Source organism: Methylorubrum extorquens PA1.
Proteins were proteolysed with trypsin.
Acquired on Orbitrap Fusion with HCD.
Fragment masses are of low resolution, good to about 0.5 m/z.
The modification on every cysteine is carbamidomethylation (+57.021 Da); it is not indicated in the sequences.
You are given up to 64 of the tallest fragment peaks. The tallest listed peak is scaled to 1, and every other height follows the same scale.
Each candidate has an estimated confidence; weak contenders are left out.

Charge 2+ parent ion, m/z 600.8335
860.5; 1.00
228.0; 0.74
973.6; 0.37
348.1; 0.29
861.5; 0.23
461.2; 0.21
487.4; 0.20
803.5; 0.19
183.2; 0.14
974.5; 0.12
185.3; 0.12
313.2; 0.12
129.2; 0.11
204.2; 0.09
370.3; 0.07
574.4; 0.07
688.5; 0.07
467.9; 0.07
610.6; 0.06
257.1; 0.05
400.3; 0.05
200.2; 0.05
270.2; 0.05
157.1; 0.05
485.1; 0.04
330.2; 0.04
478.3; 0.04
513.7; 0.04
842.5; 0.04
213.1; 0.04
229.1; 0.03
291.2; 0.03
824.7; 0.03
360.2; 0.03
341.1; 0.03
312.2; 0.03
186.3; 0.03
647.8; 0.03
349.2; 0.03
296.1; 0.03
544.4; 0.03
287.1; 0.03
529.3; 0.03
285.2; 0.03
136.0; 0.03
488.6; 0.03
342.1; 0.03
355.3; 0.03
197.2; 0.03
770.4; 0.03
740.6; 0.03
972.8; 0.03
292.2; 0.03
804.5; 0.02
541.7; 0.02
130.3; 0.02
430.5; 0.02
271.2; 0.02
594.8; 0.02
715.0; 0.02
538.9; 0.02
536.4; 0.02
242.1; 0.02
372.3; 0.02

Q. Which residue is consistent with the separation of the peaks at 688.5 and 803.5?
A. The distance between the peaks is 115.0, which fits the residue mass of aspartate (D), 115.0.

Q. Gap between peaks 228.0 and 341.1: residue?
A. Observed difference: 113.1. Matching residue: leucine or isoleucine (L/I). Residue mass: 113.1.

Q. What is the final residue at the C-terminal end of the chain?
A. K, that is, lysine.

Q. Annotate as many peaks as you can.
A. y2 +GK 204.2, y3 +S 291.2, y4 +G 348.1, y5 +L 461.2, y6 +I 574.4, y7 +N 688.5, y8 +D 803.5, y9 +G 860.5, y10 +L 973.6, y10++ 487.4, b2 +AG 129.2, b3 +V 228.0, b4 +L 341.1, b8 740.6, y4-H2O 330.2, y9-H2O 842.5, a3 200.2, a4 313.2, a5 370.3, y8 M+1 804.5, y9 M+1 861.5, y10 M+1 974.5

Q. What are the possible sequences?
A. {"AGVLGDNILGSGK": "secure, 99%"}

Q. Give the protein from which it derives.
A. Formate dehydrogenase (KEC54_25360, A0AAX3WHX1), residues 243 to 255 (not unique: other genes encoding it, 2).

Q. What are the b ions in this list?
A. b2, b3, b4 and b8.